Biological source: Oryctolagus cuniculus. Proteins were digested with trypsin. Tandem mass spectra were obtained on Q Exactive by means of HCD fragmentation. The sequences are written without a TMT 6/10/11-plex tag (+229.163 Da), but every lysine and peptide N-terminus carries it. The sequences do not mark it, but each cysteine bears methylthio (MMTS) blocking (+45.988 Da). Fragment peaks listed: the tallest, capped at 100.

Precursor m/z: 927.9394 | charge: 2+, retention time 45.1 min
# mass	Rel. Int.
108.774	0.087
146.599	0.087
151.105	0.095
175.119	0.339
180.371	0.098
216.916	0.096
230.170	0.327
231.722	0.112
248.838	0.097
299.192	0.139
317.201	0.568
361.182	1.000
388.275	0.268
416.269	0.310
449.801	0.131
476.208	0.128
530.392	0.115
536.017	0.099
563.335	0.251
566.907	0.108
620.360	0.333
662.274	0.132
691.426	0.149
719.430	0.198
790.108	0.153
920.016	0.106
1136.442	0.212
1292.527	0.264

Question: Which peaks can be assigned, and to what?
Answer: y1 +R (175.119) | y3 +GE (361.182) | y4 +D (476.208) | y6 +GE (662.274) | y12 (1136.442) | y14 +GV (1292.527) | b1 +S (317.201) | b2 +V (416.269) | b3 +F (563.335) | b4 +G (620.360) | b5 +V (719.430) | a2 (388.275) | cleaved tag (230.170)

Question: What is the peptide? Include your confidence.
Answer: SVFGVGSGGSEGEDGER
ID confidence: 99%
Next best: none in contention

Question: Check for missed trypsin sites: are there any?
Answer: None were missed.

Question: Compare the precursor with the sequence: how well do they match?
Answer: The expected m/z is 927.9370, making the error +2.6 ppm.

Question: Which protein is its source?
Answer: Pregnancy zone protein (G1SQV9), residues 601 to 617 (other genes whose proteins hold it: 5).